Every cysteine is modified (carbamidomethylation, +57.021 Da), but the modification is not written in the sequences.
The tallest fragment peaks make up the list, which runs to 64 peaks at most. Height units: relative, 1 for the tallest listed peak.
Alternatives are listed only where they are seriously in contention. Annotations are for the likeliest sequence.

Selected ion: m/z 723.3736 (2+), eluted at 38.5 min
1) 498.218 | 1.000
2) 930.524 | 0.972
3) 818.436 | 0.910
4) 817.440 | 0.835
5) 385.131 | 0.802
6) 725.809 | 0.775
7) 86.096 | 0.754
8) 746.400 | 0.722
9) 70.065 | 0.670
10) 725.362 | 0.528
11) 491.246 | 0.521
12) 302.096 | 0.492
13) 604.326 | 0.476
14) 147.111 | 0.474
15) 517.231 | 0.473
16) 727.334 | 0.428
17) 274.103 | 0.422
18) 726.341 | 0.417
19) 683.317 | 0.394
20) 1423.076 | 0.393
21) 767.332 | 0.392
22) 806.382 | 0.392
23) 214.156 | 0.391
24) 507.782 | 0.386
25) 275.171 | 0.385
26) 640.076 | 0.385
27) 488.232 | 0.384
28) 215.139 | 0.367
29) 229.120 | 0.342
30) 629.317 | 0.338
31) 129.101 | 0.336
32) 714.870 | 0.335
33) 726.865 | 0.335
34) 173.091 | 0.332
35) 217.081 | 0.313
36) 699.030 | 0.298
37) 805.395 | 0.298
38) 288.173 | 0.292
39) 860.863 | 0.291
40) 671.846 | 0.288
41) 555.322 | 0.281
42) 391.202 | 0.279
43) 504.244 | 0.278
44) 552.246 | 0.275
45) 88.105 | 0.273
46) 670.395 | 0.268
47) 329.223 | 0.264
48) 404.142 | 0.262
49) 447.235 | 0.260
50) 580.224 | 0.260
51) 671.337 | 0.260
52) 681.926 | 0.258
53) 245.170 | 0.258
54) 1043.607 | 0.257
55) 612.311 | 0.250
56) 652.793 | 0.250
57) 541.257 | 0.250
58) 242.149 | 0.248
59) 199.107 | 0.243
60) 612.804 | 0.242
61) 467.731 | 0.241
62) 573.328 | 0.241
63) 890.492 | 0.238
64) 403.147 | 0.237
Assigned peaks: 147.111 y(1) +K, 275.171 y(3) +GA, 491.246 y(5) +TD, 604.326 y(6) +I, 746.400 y(8) +AA, 817.440 y(9) +A, 930.524 y(10) +I, 1043.607 y(11) +L, 302.096 b(3) +EGD, 403.147 b(4) +T, 629.317 b(6) +LI, 129.101 y(1)-18, 385.131 b(4)-18, 498.218 b(5)-18, 274.103 a(3), 714.870 precursor-17^2, 86.096 L/I immonium
Candidate sequences:
  EGDTLIAAAITDGAK: high, 99%
Formula: C61H104N16O24; Calculated mass: 1444.7409 Da; Precursor error: -5.7 ppm; Matched intensity: 37%; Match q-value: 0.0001; Precursor neutral mass: 1444.733 Da; Order not shown by the fragments: E1-D3, T11-D12, G13-A14

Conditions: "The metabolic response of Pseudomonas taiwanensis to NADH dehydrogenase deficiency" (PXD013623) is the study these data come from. Species sampled: Pseudomonas taiwanensis. Proteolysis was carried out with trypsin. Spectra from 6550 iFunnel Q-TOF LC/MS.